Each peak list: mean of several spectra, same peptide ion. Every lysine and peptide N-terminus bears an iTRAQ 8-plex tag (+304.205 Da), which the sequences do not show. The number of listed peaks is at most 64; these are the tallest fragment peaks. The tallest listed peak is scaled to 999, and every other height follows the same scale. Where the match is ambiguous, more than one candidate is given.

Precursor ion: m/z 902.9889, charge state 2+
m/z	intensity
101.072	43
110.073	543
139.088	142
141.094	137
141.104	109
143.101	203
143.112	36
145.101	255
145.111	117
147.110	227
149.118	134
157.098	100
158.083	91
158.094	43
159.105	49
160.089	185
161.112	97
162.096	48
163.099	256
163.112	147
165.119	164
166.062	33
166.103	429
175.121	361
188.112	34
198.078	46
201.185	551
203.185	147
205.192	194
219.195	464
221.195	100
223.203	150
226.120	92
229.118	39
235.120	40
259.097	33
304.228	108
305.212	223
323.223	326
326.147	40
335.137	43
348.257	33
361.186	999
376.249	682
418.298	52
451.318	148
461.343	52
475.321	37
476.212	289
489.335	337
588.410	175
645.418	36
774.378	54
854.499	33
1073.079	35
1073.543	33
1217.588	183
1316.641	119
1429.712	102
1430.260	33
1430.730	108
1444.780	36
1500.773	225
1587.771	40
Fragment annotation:
- 101.07: immonium Q
- 158.09: y1-17
- 175.12: y1
- 305.21: cleaved tag
- 348.26: a1
- 361.19: y3
- 376.25: b1
- 461.34: a2
- 476.21: y4
- 489.34: b2
- 588.41: b3
- 645.42: b4
- 774.38: y7
- 1073.54: y10
- 1217.59: y12
- 1316.64: y13
- 1429.71: y14
- 1430.73: y14 iso1
- 1444.78: b12
Potential peptides:
* ALVGSGIEAQVN(deam)GER	99%
Modifications: deamidation on N12
Formula: C69[13C]7H129N22[15N]O27
Theoretical neutral mass: 1803.9633 Da
Share of listed intensity explained: 37%
Bond coverage: 9 of 14
Organism: Escherichia coli
Order not shown by the fragments: G6-E8, A9-V11, G13-E14

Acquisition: Species of origin: Escherichia coli. Ions fragmented via HCD.